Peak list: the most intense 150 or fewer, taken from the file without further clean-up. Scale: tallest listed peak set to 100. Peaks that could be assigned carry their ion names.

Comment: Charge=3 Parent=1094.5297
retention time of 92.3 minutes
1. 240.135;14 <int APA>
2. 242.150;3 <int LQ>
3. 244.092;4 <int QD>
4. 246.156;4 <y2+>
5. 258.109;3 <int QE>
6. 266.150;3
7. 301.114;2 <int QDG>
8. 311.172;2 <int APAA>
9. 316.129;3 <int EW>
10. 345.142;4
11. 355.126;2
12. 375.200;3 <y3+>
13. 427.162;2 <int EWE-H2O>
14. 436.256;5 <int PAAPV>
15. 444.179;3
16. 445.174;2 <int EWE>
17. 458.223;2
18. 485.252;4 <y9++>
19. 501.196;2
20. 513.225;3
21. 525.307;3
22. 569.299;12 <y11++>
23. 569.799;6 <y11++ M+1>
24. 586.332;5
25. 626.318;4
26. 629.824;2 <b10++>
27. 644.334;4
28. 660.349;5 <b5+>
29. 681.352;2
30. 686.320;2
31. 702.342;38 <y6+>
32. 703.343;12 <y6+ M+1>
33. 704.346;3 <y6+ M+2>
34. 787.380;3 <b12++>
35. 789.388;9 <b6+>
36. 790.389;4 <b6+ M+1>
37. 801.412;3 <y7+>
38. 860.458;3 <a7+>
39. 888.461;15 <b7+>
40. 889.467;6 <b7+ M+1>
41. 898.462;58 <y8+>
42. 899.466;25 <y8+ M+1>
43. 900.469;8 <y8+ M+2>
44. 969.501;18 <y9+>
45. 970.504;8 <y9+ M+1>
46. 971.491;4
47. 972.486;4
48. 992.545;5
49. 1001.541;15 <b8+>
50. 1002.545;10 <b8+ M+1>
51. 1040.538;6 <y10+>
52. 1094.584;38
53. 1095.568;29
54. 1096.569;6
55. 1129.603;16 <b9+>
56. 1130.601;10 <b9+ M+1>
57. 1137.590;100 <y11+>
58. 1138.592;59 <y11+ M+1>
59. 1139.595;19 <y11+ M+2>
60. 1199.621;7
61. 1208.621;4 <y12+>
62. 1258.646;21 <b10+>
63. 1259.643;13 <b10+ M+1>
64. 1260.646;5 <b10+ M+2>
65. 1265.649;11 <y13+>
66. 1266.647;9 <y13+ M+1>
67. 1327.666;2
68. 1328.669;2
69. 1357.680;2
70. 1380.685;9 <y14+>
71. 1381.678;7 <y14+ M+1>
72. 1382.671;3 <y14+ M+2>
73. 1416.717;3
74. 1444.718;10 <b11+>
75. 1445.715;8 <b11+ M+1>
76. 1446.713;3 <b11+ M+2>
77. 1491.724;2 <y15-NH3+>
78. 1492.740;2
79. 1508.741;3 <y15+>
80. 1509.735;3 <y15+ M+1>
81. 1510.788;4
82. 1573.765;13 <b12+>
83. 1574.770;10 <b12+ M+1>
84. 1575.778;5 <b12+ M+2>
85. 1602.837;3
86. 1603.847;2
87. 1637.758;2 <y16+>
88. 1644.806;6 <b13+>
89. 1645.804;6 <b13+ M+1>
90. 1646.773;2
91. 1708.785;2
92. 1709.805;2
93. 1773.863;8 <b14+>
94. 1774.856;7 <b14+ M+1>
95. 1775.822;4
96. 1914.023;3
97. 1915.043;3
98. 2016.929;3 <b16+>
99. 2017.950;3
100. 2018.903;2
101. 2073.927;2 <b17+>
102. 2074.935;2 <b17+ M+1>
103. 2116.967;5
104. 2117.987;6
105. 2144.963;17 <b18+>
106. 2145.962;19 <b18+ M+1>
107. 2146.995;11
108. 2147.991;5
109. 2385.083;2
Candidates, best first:
  RFNLEEVLQEWEAEQDGAPAAPVPTEEAR (prob. 99%)
Monoisotopic mass: 3280.5636 Da
Explained intensity: 79%
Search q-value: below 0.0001
Taxon: Mus musculus
Observed mass: 3280.567 Da
Residues whose order the peaks leave open: R1-E5, P24-E26, A28-R29

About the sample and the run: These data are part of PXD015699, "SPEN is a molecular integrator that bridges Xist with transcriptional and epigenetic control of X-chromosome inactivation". Organism: Mus musculus. Experimental condition: material: nuclear extract; extract: GFP-trap immunoprecipitate. Protein digestion was performed with trypsin. Mass spectrometer Q Exactive HF-X, fragmentation HCD.